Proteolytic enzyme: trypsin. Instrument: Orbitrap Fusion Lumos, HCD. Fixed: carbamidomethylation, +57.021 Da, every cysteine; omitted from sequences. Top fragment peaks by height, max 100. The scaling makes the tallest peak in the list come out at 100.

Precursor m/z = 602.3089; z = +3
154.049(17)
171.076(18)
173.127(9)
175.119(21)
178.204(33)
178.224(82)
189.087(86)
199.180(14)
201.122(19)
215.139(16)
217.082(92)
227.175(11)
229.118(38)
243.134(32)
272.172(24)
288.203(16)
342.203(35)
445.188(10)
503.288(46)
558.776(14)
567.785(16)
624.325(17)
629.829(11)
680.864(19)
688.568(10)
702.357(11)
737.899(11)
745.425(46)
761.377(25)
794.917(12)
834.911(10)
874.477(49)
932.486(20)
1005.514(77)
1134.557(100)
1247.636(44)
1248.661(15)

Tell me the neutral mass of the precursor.
Mass (neutral) 1803.905 Da, computed as (m/z − 1.00728) × 3.

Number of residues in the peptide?
The peptide is 14 residues long.

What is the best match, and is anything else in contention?
SEVELLEMEK(gg)SQIR, 0.99

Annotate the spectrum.
y8 (1134.557), b2 (217.082), a2 (189.087), y7 (1005.514), y6 (874.477), y5 (745.425), y4 (503.288), y9 (1247.636), internal EV (229.118), internal VEL (342.203), internal EL (243.134), y1 (175.119), internal EV-CO (201.122), y10++ (680.864), y9++ (624.325), internal EL-CO (215.139), y2 (288.203), y8++ (567.785), internal LL-CO (199.180), y8-H2O++ (558.776), y12++ (794.917), internal LL (227.175), b4 (445.188)

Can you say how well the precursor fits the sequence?
Compared with the calculated m/z (602.3085), the error amounts to +0.7 ppm.